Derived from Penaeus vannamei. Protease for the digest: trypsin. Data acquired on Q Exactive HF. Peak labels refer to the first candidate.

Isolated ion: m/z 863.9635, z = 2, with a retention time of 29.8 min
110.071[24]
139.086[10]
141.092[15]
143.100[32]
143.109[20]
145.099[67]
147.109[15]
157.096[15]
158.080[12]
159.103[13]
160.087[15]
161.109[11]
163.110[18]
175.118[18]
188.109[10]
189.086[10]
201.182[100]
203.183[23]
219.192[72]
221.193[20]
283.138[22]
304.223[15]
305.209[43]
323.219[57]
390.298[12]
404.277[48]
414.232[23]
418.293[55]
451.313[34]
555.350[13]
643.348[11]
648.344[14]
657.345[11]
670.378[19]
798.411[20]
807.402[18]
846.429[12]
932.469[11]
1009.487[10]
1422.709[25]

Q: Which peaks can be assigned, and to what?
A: 451.313: y1 +K[iTRAQ8plex], 418.293: b1 +[iTRAQ8plex]-L, 555.350: b2 +H, 670.378: b3 +D, 932.469: b5 +FD, 390.298: a1, 110.071: imm H, 305.209: intact tag

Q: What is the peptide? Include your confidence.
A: [iTRAQ8plex]-LHDFDENTK[iTRAQ8plex]
Est. probability: 0.98